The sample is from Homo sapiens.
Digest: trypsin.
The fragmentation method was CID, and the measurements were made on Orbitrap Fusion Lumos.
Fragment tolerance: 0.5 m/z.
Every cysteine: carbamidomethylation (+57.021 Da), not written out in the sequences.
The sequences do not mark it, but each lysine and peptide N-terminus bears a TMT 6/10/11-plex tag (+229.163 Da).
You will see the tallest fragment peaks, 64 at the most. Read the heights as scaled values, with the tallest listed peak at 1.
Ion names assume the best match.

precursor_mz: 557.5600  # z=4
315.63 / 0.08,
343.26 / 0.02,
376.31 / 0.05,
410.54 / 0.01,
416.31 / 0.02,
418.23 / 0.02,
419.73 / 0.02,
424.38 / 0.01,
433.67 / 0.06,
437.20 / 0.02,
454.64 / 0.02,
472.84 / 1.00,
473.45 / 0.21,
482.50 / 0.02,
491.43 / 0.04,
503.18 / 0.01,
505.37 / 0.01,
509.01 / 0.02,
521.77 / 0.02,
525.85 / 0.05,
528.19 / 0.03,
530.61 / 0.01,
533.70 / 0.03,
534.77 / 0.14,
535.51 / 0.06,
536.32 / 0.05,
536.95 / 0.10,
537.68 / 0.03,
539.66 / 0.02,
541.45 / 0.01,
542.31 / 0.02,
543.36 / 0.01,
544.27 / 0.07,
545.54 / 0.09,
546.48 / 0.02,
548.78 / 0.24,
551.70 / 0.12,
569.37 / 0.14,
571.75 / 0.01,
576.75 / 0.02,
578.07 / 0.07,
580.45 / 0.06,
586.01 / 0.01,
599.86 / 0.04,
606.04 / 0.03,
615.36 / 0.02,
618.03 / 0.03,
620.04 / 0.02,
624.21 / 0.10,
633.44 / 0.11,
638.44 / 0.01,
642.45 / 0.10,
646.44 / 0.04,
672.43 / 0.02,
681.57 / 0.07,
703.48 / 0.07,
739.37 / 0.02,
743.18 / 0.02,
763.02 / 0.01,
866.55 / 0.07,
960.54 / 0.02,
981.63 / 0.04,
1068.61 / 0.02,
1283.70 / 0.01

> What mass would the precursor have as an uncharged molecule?
In daltons, 2226.211, from (m/z − 1.00728) × 4.

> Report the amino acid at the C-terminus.
Lysine (K).

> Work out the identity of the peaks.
{"376.31": "y1+", "472.84": "y4++", "536.95": "y5++", "580.45": "y6++", "624.21": "y7++", "681.57": "y8++", "545.54": "b3+", "646.44": "b4+", "703.48": "b5+", "866.55": "b6+", "981.63": "b7+", "491.43": "b7++", "1068.61": "b8+", "534.77": "b8++", "1283.70": "b10+", "642.45": "b10++", "672.43": "y8-H2O++", "482.50": "b7-H2O++", "525.85": "b8-H2O++", "569.37": "b9-H2O++", "633.44": "b10-H2O++", "546.48": "b3+ isotope"}

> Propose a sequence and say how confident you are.
DVTTGYDSSQPNKK (0.99)

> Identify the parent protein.
Glucose 1,6-bisphosphate synthase (PGM2L1, Q6PCE3), residues 530 to 543.

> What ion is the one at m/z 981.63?
m/z 981.63 corresponds to b7+, i.e. the first 7 residues (DVTTGYD), charge 1+.